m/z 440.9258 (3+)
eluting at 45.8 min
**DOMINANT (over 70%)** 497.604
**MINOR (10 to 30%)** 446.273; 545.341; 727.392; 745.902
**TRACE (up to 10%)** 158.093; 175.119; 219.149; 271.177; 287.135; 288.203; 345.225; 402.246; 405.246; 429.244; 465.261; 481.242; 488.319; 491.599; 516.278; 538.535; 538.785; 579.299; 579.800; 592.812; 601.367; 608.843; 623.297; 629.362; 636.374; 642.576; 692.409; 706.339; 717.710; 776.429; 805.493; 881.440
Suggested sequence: KTSAQLFVTGIR
Est. probability: 0.99
Error: -0.4 ppm; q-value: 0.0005; Source protein: Titin (Ttn, A2ASS6); Position in protein: 13351-13362; Species: Mus musculus; Neutral mass: 1319.756 Da; Order not shown by the fragments: K1-Q5
Assigned peaks: 158.093 -> y(1)-NH3; 175.119 -> y(1); 271.177 -> y(2)-NH3; 287.135 -> SAQ internal; 288.203 -> y(2); 345.225 -> y(3); 429.244 -> y(4)-NH3; 446.273 -> y(4); 516.278 -> b(5); 545.341 -> y(5); 601.367 -> a(6); 629.362 -> b(6); 692.409 -> y(6); 776.429 -> b(7); 805.493 -> y(7)

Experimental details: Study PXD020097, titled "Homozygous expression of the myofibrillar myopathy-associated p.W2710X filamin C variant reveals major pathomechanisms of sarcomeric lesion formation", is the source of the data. The sample was obtained from Mus musculus. Recorded for this sample: material: soleus muscle fiber sarcoplasm, laser-microdissected; extract: tryptic digest. Proteolysis was carried out with trypsin. Run on Q Exactive.